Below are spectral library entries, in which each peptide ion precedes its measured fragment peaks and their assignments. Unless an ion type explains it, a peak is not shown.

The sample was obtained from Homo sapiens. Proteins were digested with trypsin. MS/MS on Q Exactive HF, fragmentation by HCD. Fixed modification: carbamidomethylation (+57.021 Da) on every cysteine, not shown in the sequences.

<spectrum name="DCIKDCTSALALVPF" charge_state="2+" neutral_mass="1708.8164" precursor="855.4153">
<m_z>120.081 157.134 185.129 263.139 274.122 276.065 362.207 389.149 481.688 490.693 517.208 526.213 573.750 582.755 604.274 609.270 618.273 632.270 980.381 1051.418 1164.499 1235.542 1330.617 1348.624 1447.691</m_z>
<abundance>8 3 5 100 5 7 5 3 4 2 15 17 3 15 3 2 6 3 2 20 3 12 2 5 5</abundance>
<ann>"imm(F)" "int(AL-28)" "int(AL)" "y2" "int(CI)" "b2" "y3" "b3" "b8-18(2+)" "b8(2+)" "b9-18(2+)" "b9(2+)" "b10-18(2+)" "b10(2+)" "a5" "b11-18(2+)" "b11(2+)" "b5" "b8" "b9" "b10" "b11" "b12-18" "b12" "b13"</ann>
</spectrum>
Certainty: 0.99